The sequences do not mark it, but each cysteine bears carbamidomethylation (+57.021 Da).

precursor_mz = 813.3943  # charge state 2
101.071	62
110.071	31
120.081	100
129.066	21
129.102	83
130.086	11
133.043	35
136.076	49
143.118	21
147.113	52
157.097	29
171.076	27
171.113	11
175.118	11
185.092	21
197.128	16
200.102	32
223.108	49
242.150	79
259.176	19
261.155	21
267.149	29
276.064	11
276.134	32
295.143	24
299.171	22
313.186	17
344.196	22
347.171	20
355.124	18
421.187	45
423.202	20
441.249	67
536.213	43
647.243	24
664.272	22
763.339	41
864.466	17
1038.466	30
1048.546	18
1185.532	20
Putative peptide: AGLQAFFQVQDCNK
Match confidence: 0.98
Runners-up: n/a
Formula: C71H108N20O22S; Calculated mass: 1624.7668 Da; Precursor error: +4.5 ppm; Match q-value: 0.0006; Residues whose order the peaks leave open: A1-G2, Q4-A5, F7-Q8
Explained peaks: 147.113 (y1) | 261.155 (y2) | 421.187 (y3) | 536.213 (y4) | 664.272 (y5) | 763.339 (y6) | 1038.466 (y8) | 1185.532 (y9) | 129.066 (b2) | 242.150 (b3) | 441.249 (b5) | 129.102 (y1-H2O) | 130.086 (y1-NH3) | 647.243 (y5-NH3) | 101.071 (a2) | 143.118 (int GL-CO) | 171.113 (int GL) | 200.102 (int QA) | 267.149 (int FF-CO) | 276.064 (int DC) | 276.134 (int FQ) | 295.143 (int FF) | 299.171 (int GLQ) | 313.186 (int LQA) | 347.171 (int QAF) | 423.202 (int FFQ) | 120.081 (immonium F) | 133.043 (immonium C(cam))

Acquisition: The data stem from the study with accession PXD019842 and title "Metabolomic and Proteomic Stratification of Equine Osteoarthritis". Sample source (organism): Equus caballus. The sample: material: synovial fluid; extract: ProteoMiner depleted. Proteins were digested with trypsin. Acquisition instrument: Q Exactive.